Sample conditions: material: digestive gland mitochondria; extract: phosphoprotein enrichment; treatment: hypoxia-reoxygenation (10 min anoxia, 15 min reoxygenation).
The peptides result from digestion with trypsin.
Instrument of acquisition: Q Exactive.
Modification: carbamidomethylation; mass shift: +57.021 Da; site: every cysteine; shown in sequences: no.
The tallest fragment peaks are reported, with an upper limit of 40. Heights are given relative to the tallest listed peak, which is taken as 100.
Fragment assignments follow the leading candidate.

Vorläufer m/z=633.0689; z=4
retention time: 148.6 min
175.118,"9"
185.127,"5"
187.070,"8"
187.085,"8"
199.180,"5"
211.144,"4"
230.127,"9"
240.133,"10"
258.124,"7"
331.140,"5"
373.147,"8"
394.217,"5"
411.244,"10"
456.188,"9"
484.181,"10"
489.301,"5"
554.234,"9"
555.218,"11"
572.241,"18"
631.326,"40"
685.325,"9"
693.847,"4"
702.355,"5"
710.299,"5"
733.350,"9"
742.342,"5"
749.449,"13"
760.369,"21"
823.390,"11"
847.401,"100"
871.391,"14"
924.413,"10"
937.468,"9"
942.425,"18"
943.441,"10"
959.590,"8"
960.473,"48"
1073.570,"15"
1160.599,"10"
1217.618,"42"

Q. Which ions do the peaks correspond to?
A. y1 +R (175.118), y3 +HV (411.244), y5 +GY (631.326), y6 +E (760.369), y7 +S (847.401), y8 +L (960.473), y9 +L (1073.570), y10 +S (1160.599), y11 +G (1217.618), y12++ +W (702.355), b5 (572.241), b6 +L (685.325), b7 +G (742.342), b8 +E (871.391), b9 +A (942.425), y3-NH3 (394.217), y12-NH3++ (693.847), b4-NH3 (484.181), b5-H2O (554.234), b5-NH3 (555.218), b9-H2O (924.413), int AL (185.127), int AD (187.070), int WA-CO (230.127), int WA (258.124), int WGS (331.140), int ADW (373.147)

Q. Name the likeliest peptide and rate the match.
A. QADWALGEALAWGSLLSEGYHVR
Match probability: 99%
Likely also present: DNTIEHLLPLFLTQLK (3+), giving y4 (489.301), y6 (749.449), b7 (823.390), y8 (959.590)